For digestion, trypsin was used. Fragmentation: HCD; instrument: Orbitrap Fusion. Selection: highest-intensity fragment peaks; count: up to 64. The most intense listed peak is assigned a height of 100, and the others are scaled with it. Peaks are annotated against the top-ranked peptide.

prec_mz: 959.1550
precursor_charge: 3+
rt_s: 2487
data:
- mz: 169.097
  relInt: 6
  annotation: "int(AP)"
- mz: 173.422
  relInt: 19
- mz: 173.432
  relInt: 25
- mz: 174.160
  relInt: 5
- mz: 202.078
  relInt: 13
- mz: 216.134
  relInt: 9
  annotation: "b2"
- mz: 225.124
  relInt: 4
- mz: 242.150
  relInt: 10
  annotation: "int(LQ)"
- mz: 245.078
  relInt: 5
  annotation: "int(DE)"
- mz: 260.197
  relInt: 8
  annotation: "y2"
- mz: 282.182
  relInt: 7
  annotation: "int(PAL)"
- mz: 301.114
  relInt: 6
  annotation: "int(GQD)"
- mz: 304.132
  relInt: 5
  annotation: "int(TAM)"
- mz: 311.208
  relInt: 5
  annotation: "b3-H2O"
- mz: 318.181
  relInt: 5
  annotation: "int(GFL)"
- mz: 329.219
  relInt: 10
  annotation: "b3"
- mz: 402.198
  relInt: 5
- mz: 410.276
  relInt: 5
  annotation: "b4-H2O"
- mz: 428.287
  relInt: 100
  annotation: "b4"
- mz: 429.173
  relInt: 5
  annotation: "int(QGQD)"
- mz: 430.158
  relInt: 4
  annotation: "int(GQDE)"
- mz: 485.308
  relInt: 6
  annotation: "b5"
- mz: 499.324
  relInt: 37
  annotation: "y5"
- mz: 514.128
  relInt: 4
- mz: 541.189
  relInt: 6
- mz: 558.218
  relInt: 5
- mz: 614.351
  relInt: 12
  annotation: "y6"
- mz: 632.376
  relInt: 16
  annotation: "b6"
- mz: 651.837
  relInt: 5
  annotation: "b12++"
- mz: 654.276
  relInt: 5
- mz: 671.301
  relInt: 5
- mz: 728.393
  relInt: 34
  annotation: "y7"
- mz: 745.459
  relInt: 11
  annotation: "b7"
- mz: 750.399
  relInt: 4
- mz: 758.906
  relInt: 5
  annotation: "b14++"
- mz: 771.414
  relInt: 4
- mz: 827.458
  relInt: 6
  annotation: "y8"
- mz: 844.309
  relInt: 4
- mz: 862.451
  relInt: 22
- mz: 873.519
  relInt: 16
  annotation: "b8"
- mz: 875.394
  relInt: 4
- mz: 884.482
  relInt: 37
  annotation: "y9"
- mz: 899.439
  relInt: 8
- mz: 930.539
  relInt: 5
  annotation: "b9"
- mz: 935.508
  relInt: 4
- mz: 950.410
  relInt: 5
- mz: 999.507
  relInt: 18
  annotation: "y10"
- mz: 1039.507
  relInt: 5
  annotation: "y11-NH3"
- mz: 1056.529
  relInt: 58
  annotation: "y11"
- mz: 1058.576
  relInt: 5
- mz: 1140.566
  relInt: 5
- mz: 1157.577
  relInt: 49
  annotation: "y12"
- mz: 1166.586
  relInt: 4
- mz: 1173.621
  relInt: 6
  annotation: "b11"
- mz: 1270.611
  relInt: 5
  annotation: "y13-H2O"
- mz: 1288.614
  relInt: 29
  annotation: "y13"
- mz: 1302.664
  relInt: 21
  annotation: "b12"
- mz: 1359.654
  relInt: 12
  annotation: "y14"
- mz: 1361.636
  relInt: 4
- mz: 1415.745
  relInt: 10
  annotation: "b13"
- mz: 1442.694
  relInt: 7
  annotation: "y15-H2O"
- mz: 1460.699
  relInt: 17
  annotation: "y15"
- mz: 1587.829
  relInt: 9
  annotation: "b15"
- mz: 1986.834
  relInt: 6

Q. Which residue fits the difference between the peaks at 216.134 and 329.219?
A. It works out to 113.085, which fits leucine or isoleucine (L/I) (residue mass 113.084).

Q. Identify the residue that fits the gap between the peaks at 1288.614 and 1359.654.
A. A gap of 71.040 fits alanine (A), residue mass 71.037.

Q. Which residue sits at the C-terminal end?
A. Residue: lysine (K).

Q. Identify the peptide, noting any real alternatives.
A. SKIVGFLQGQDEITAMTGDGVNDAPALK
How sure: high, 99%

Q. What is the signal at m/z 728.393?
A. The signal at m/z 728.393 corresponds to y7, namely the last 7 residues (NDAPALK), charge 1+.

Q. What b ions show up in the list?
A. b2, b3, b4, b5, b6, b7, b8, b9, b11, b12, b13, b14 and b15.

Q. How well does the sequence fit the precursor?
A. The m/z calculates to 959.1551, so the error is -0.1 ppm.